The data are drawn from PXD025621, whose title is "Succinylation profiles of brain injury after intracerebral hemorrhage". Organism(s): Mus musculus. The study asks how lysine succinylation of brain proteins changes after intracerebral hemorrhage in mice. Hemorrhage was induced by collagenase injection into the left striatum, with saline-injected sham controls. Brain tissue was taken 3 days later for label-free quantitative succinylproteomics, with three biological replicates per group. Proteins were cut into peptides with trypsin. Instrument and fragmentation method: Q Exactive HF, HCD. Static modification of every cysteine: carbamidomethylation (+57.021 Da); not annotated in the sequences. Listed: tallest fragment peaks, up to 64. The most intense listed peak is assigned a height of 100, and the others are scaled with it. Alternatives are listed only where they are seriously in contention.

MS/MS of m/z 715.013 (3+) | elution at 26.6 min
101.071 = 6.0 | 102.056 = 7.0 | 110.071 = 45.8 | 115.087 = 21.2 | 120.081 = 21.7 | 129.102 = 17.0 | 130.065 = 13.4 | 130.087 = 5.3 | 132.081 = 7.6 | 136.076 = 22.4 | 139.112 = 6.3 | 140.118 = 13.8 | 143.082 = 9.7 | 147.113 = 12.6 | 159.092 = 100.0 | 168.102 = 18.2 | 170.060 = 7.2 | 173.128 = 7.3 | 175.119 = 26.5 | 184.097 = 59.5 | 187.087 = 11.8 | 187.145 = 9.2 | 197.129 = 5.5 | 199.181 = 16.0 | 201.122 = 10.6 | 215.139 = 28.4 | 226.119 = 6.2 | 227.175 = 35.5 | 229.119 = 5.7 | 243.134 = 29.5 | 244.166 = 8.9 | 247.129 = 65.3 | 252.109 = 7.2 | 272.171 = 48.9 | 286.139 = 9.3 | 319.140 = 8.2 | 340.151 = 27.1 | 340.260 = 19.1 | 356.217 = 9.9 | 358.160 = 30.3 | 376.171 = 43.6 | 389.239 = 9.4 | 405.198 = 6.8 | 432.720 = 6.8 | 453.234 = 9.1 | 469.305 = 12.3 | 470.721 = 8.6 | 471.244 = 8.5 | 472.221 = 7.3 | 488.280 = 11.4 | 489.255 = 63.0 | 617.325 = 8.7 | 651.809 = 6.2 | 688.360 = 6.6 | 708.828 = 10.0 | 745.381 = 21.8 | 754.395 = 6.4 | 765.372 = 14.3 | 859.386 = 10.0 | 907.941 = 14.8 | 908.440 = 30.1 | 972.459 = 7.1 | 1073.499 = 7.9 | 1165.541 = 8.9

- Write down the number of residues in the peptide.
  20 residues long.

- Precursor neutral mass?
  First m/z − 1.00728, then × 3: 2142.017 Da.

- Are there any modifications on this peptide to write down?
  Yes. To report: succinylation on K5.

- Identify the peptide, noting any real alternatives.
  1) AAWGK[Succinyl]IGGHGAEYGAEALER (prob. 99%)

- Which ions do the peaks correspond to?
  102.056 immonium E | 110.071 immonium H | 115.087 a2 | 136.076 immonium Y | 143.082 b2 | 159.092 immonium W | 175.119 y1 | 252.109 int. GGH | 472.221 int. WGK[Succinyl] | 488.280 y4 | 617.325 y5 | 651.809 y12++ | 688.360 y6 | 708.828 y14++ | 745.381 y7 | 765.372 y15++ | 907.941 y17++ | 908.440 y8 | 1165.541 y11

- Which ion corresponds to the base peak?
  The ion at m/z 159.092 is immonium W, corresponding to the immonium ion of tryptophan.

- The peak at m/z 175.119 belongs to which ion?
  You are looking at y1 at m/z 175.119, which corresponds to the last residue (R), charge 1+.

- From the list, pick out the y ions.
  y1, y4, y5, y6, y7, y8, y11, y12, y14, y15 and y17.

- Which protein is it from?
  Hemoglobin subunit alpha (Hba, P01942), residues 13 to 32; number of other genes with the same peptide: 5.